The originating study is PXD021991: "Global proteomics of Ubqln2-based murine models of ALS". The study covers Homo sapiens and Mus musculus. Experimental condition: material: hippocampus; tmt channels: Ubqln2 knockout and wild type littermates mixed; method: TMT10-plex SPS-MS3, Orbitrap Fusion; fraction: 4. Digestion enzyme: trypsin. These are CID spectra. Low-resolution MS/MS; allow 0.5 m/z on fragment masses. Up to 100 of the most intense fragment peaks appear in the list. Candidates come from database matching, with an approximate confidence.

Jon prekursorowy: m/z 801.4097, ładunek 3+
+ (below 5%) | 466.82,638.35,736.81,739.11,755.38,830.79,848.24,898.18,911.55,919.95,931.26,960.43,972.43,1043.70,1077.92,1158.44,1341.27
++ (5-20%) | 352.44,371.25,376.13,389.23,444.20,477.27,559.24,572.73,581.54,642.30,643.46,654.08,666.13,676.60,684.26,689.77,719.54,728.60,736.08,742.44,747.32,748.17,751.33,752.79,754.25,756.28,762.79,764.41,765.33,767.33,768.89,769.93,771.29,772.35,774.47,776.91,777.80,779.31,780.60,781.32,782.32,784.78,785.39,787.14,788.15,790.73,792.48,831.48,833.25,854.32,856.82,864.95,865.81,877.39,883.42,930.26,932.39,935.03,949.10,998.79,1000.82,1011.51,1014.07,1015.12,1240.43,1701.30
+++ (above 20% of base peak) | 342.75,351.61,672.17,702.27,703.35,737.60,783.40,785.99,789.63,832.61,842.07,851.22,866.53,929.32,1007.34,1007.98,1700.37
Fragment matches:
376.13,y1
477.27,y2
702.27,y4
351.61,y4++
831.48,y5
932.39,y6
466.82,y6++
638.35,y9++
737.60,y11++
865.81,y13++
1007.34,y16++
389.23,b4
672.17,b7
929.32,b9
1240.43,b12
851.22,b16++
1014.07,b19++
684.26,y4-H2O
782.32,b8-H2O
842.07,b16-H2O++
772.35,a8
703.35,y4 M+1
930.26,b9 M+1
First choice: ETSAPSVQEPTLTETEPQTK[TMT6plex]
How sure: 99%
Could also be: none close
Modified residues: a TMT 6/10/11-plex tag on K20
Monoisotopic mass: 2401.2063 Da
Matched intensity: 42%
Backbone bonds with an ion: 10 of 19
Protein match: Microtubule-associated protein 2 (Map2, P20357)
Residues: 420-439
Precursor neutral mass: 2401.207 Da
Stretches of unproven order: E1-A4, P5-V7, Q8-E9, P10-T11, T13-E14, P17-Q18